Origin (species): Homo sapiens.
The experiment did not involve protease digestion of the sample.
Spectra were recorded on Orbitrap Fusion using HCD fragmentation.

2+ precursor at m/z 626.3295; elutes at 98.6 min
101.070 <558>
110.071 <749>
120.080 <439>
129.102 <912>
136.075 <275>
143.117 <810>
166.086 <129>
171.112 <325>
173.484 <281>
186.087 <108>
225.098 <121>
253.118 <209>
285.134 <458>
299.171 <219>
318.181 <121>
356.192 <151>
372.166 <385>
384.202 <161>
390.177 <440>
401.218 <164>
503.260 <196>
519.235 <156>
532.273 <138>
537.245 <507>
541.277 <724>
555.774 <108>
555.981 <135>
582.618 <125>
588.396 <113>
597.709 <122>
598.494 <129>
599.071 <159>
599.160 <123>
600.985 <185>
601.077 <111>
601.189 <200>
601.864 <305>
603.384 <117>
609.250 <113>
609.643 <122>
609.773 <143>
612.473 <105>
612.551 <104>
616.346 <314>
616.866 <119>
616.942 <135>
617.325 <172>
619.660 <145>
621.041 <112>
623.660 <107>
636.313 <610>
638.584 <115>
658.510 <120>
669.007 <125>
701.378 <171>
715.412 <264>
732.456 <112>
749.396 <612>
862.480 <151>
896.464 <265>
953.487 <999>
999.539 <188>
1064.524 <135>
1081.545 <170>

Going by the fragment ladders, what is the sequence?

The neutral mass of the precursor (m/z 626.3295, 2+) is 1250.644 Da.

The y ladder begins at 19.018 (water plus a proton) and is read from the C-terminus:
y1 166.086: +147.068 = F
y2 253.118: +87.032 = S
y3 390.177: +137.059 = H
y4 537.245: +147.068 = F
y5 636.313: +99.068 = V
y6 749.396: +113.083 = L/I
y7 896.464: +147.068 = F
y8 953.487: +57.023 = G
y9 1081.545: +128.058 = Q
Gap from the last y ion to MH+: 170.11 = possibly A + V, or G + L/I

Reading the b ions from the N-terminus, with a proton (1.007) as the start:
b2 171.112: +170.105 = possibly A + V, or G + L/I
b3 299.171: +128.059 = Q
b4 356.192: +57.021 = G
b5 503.260: +147.068 = F
b6 616.346: +113.086 = L/I
b7 715.412: +99.066 = V
b8 862.480: +147.068 = F
b9 999.539: +137.059 = H
From the end of the b ladder to the whole peptide (MH+, less water): 234.10 = possibly A + Y, or F + S, or H + P

Combined: (170.105 Da)QGFLVFHSF. These steps give only the mass of each gap. Any L could be I.

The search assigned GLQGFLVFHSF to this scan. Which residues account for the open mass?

GL weighs 170.106, for the gap of 170.105.
Its calculated mass is 1250.645 Da, and the precursor gives 1250.644.

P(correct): 99%
Annotation:
| m/z | ion |
|---|---|
| 101.070 | immonium Q |
| 110.071 | immonium H |
| 120.080 | immonium F |
| 143.117 | a(2) |
| 166.086 | y(1) |
| 171.112 | b(2) |
| 186.087 | int(QG) |
| 225.098 | int(HS) |
| 253.118 | y(2) |
| 285.134 | int(FH) |
| 299.171 | b(3) |
| 318.181 | int(GFL) |
| 356.192 | b(4) |
| 372.166 | y(3)-18 |
| 384.202 | int(VFH) |
| 390.177 | y(3) |
| 503.260 | b(5) |
| 519.235 | y(4)-18 |
| 532.273 | y(9)-18^2 |
| 537.245 | y(4) |
| 541.277 | y(9)^2 |
| 616.346 | b(6) |
| 617.325 | parent-18^2 |
| 636.313 | y(5) |
| 715.412 | b(7) |
| 749.396 | y(6) |
| 862.480 | b(8) |
| 896.464 | y(7) |
| 953.487 | y(8) |
| 999.539 | b(9) |
| 1064.524 | y(9)-17 |
| 1081.545 | y(9) |